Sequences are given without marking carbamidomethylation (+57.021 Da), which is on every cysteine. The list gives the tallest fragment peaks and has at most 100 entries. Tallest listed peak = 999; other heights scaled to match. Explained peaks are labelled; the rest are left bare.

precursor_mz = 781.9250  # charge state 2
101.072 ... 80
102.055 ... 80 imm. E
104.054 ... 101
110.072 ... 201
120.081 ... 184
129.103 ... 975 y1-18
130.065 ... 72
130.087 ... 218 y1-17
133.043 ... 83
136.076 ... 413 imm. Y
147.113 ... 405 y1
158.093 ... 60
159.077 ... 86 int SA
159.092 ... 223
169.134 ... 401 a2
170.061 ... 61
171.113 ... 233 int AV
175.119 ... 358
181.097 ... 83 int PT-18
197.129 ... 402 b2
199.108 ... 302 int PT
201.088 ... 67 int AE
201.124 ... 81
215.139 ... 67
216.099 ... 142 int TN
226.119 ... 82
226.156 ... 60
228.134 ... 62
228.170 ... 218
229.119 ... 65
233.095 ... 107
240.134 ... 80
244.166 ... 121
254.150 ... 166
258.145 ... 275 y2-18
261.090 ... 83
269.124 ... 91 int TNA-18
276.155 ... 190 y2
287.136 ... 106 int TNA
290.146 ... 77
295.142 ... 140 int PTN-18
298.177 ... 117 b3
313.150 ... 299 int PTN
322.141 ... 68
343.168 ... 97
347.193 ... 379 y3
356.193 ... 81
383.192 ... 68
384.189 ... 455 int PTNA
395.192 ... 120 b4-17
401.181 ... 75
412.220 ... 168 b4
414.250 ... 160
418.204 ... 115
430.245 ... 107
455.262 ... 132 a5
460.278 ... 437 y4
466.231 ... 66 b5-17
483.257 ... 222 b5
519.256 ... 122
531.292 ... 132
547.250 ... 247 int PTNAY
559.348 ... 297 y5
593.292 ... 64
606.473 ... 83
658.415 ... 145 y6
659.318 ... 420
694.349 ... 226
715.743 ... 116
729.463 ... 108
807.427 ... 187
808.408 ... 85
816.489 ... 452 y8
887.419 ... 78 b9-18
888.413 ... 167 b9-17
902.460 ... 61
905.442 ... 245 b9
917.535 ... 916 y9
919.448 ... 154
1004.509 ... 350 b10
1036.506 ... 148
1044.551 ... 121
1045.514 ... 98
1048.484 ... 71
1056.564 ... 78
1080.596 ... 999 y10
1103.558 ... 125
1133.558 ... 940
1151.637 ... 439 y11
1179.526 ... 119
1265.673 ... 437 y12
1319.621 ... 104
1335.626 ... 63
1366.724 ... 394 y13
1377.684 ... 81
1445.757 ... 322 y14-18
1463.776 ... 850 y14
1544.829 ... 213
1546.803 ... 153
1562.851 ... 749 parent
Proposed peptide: VPTNAYTSAVVLAEK
Confidence: 99%
Not ruled out: n/a
Modifications: none; Formula: C70H115N17O23; Error: +0.2 ppm; Protein: Uncharacterized protein (Tb11.01.2550, Q383K1); Precursor neutral mass: 1561.835 Da; Stretches of unproven order: S8-A9

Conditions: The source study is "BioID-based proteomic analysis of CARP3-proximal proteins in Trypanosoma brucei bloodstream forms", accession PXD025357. The sample under study is from Trypanosoma brucei. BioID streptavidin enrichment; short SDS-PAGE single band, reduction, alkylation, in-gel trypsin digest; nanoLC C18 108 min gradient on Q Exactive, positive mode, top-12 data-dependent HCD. Sample conditions: material: cells; time: bloodstream form. Peptides were produced with trypsin as the protease. Run on Q Exactive. The peak lists were processed by MaxQuant, which moves fragments of known charge to their 1+ m/z.